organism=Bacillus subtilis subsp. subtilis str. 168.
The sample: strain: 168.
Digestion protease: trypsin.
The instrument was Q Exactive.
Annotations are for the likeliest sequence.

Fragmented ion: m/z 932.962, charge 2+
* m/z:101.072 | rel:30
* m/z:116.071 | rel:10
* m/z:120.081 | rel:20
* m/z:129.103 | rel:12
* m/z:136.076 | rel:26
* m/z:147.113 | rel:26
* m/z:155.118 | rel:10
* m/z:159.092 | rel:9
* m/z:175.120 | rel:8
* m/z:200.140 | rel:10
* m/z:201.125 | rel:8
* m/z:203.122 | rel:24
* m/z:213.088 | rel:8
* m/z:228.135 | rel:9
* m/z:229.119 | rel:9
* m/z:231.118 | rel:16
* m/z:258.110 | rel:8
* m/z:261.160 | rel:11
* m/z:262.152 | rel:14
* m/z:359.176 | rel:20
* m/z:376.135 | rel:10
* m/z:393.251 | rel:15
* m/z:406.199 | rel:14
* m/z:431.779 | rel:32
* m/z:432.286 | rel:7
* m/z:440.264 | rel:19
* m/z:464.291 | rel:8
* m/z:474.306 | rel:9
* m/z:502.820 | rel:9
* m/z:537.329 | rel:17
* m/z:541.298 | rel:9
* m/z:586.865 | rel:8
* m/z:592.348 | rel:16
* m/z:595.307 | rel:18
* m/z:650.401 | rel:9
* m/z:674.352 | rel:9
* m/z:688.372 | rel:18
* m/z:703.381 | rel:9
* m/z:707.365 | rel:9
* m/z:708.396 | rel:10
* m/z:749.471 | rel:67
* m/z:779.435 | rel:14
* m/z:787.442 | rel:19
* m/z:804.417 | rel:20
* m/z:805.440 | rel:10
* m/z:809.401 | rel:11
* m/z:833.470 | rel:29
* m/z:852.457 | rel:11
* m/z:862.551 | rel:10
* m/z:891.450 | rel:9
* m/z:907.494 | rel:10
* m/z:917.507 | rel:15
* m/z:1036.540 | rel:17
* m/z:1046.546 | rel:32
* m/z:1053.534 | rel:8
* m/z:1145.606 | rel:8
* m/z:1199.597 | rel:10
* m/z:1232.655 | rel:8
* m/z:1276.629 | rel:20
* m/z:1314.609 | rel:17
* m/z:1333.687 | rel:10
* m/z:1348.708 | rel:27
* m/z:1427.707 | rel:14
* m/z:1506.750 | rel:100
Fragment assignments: y13 at 1506.75; imm(Q) at 101.07; imm(Y) at 136.08; y1 at 147.11; a2 at 203.12; b3 at 359.18; b2 at 231.12; y1-18 at 129.10; y14-17^2 at 809.40; y7 at 852.46
Putative peptide: VMQPEDLAEYMVAQLK - very likely, 90%
PTMs: none | Theoretical neutral mass: 1863.9111 Da | Intensity explained: 27% | Bonds covered: 4 of 15 | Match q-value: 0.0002